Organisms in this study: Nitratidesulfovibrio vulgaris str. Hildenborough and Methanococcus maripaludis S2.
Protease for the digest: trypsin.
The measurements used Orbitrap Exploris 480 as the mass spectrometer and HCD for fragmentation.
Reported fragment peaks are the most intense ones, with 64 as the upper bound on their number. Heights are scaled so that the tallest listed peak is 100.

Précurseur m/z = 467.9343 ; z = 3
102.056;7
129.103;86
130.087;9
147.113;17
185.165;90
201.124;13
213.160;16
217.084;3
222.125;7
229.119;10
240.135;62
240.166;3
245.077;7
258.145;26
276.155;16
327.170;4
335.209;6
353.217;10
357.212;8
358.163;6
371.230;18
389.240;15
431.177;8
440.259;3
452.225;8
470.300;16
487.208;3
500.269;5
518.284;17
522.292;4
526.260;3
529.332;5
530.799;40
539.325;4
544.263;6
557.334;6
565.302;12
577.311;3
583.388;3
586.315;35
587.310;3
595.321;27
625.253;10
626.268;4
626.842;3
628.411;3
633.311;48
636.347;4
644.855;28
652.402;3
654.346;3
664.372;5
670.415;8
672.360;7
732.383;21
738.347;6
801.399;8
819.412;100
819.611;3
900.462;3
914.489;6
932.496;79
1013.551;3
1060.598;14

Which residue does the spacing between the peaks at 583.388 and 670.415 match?
Difference 87.027, in line with serine (S) (residue mass 87.032).

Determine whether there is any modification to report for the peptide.
Modifications to report: none.

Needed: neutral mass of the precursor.
First m/z − 1.00728, then × 3: 1400.781 Da.

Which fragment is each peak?
  102.056 immonium E
  129.103 y1-H2O
  130.087 y1-NH3
  147.113 y1
  185.165 a2
  201.124 internal IS
  213.160 b2
  217.084 internal DE-CO
  229.119 internal VE
  245.077 internal DE
  258.145 y2-H2O
  276.155 y2
  357.212 internal VEK
  358.163 internal DEI
  371.230 y3-H2O
  389.240 y3
  431.177 internal SVDE
  470.300 b4
  487.208 internal DEIE
  500.269 y4-H2O
  518.284 y4
  522.292 y9-NH3++
  530.799 y9++
  583.388 b5
  586.315 y10-H2O++
  595.321 y10++
  633.311 y5
  636.347 y11-NH3++
  644.855 y11++
  652.402 b6-H2O
  670.415 b6
  732.383 y6
  801.399 y7-H2O
  819.412 y7
  914.489 y8-H2O
  932.496 y8
  1013.551 b9
  1060.598 y9

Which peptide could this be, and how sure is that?
LVEKISVDEIEK
Probability correct: 99%

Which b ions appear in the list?
b2, b4, b5, b6 and b9.

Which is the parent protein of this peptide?
Proteasome subunit alpha (psmA, Q6M0L9, Methanococcus maripaludis), residues 222 to 233.

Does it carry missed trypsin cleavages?
missed=1; after K4.